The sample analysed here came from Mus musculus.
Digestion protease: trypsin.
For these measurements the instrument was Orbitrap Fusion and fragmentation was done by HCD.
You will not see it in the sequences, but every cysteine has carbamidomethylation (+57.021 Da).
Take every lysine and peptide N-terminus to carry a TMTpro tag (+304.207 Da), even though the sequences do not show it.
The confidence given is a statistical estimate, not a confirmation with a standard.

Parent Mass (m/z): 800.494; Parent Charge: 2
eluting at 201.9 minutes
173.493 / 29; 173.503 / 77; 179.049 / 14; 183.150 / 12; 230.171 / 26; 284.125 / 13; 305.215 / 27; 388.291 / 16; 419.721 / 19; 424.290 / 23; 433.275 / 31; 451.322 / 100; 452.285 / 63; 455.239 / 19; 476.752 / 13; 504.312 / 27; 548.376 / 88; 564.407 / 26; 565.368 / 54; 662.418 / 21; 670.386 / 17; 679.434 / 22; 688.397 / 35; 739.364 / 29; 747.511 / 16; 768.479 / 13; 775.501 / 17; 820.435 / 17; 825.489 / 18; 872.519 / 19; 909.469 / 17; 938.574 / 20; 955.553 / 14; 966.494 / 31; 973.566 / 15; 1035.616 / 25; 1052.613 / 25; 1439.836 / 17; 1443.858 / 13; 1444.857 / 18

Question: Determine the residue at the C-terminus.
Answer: The residue is lysine (K).

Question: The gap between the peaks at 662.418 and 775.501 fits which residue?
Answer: Between the peaks lies a gap of 113.083, matching leucine or isoleucine (L/I), for which the residue mass is 113.084.

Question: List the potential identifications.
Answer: FLPIYNPK (prob. 0.99)

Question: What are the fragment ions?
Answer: y1+ = 451.32 | y2+ = 548.38 | y4+ = 825.49 | y6+ = 1035.62 | b1+ = 452.29 | b2+ = 565.37 | b3+ = 662.42 | b4+ = 775.50 | b5+ = 938.57 | b6+ = 1052.61 | a1+ = 424.29 | a4+ = 747.51 | intact tag = 305.22